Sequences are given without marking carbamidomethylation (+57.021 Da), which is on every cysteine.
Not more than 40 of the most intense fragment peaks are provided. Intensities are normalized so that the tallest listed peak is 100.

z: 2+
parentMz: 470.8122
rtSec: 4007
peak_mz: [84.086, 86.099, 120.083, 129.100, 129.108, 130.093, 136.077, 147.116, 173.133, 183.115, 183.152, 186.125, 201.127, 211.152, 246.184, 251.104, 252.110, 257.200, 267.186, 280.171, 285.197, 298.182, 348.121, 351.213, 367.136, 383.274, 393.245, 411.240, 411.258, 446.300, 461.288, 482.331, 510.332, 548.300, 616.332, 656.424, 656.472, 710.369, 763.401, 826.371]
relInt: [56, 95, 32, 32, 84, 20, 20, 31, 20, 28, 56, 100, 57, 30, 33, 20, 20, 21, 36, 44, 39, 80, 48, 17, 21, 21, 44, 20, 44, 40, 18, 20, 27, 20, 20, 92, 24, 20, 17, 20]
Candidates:
- GKVPLSLVK: 50%
- GKVPISLVK: 50%
Measured neutral mass: 939.610 Da
Matched peaks, taking the likeliest candidate: imm(L/I) (86.10); y1 (147.12); b4-NH3++ (183.12); b2 (186.13); y2 (246.18); a3 (257.20); b3-H2O (267.19); b3 (285.20); y4 (446.30); internal-PLSLV (510.33); y6 (656.42)

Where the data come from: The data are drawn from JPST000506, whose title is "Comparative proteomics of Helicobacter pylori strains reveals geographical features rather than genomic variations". Sample details: organism: Helicobacter pylori. The proteins underwent trypsin digestion.